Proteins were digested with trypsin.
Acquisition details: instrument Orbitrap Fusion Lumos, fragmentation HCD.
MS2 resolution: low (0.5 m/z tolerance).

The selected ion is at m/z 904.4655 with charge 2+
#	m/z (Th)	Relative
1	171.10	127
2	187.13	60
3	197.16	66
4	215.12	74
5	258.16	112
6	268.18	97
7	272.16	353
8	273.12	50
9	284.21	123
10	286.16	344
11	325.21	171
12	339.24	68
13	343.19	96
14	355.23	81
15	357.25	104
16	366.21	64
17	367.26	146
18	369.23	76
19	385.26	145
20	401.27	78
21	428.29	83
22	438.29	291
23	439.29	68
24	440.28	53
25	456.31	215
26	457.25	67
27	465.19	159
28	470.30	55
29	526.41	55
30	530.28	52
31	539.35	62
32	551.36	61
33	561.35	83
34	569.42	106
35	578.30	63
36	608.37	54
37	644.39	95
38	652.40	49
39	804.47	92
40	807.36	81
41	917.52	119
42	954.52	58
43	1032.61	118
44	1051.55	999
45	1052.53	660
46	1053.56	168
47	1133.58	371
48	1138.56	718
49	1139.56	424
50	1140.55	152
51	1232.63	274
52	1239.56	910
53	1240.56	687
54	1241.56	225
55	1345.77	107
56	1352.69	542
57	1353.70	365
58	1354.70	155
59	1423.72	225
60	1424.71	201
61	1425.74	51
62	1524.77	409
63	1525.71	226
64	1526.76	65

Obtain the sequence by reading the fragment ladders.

Precursor (2+) at m/z 904.4655: neutral mass 1806.916 Da.

y ions in order from the C-terminus, measured from water plus a proton (19.018):
y2 272.16: +253.14 = a gap that may be P + R (this step gives no order)
y3 401.27: +129.11 = E
y4 530.28: +129.01 = E
y5 644.39: +114.11 = N
y6 807.36: +162.97 = Y
y7 954.52: +147.16 = F
y8 1051.55: +97.03 = P
y9 1138.56: +87.01 = S
y10 1239.56: +101.00 = T
y11 1352.69: +113.13 = L/I
y12 1423.72: +71.03 = A
y13 1524.77: +101.05 = T
Difference between MH+ and the last y ion: 283.15 = a gap that may be P + W (this step gives no order)

b series from the N-terminal end, starting value H+ (1.007):
b2 171.10: +170.09 = a gap that may be A + V, or G + L/I (this step gives no order)
b3 284.21: +113.11 = L/I
b4 385.26: +101.05 = T
b5 456.31: +71.05 = A
b6 569.42: +113.11 = L/I

Reading, N- to C-terminus: [170.09 Da]LTALTSPFYNEE[253.14 Da] (unresolved stretches are given as masses). Leu and Ile weigh the same, so both are written L.

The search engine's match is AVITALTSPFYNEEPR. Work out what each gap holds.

170.09 Da is AV, whose residues add up to 170.106.
253.14 Da is PR, whose residues add up to 253.154.
Total: 1806.915 Da calculated, 1806.916 Da from the precursor.

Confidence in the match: almost certain, 99%
Interpreted peaks: 272.16 y2, 401.27 y3, 530.28 y4, 644.39 y5, 807.36 y6, 954.52 y7, 1051.55 y8, 526.41 y8(2+), 1138.56 y9, 1239.56 y10, 1352.69 y11, 1423.72 y12, 1524.77 y13, 171.10 b2, 284.21 b3, 385.26 b4, 456.31 b5, 569.42 b6, 367.26 b4-H2O, 438.29 b5-H2O, 551.36 b6-H2O, 652.40 b7-H2O, 357.25 a4, 428.29 a5, 457.25 b5+i, 1052.53 y8+i, 1139.56 y9+i, 1240.56 y10+i, 1353.70 y11+i, 1424.71 y12+i, 1525.71 y13+i